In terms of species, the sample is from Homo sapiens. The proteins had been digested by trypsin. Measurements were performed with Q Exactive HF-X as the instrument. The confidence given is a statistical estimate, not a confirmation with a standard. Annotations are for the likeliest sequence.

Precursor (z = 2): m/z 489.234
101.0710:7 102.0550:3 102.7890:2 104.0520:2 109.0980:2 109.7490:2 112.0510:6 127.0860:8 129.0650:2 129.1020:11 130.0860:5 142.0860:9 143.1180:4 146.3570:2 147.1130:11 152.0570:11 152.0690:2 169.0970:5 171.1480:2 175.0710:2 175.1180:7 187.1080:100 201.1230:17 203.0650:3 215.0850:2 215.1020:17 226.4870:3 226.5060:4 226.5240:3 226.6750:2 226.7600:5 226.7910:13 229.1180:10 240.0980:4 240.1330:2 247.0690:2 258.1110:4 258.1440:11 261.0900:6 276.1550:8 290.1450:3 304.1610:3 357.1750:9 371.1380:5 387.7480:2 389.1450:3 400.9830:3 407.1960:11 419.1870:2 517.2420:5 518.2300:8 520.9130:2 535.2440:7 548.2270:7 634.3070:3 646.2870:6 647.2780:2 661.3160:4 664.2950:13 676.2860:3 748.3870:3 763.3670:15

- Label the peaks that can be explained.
  147.1130 -> y1 +K, 276.1550 -> y2 +E, 407.1960 -> y3 +M, 664.2950 -> y5 +EQ, 763.3670 -> y6 +V, 215.1020 -> b2 +DV, 129.1020 -> y1-H2O, 130.0860 -> y1-NH3, 258.1440 -> y2-H2O, 517.2420 -> y4-H2O, 518.2300 -> y4-NH3, 646.2870 -> y5-H2O, 187.1080 -> a2, 201.1230 -> VE-CO internal, 229.1180 -> VE internal, 261.0900 -> ME internal, 357.1750 -> VEQ internal, 101.0710 -> imm(Q), 102.0550 -> imm(E), 104.0520 -> imm(M)

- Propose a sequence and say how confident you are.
  DVVEQMEK
Match probability: 0.99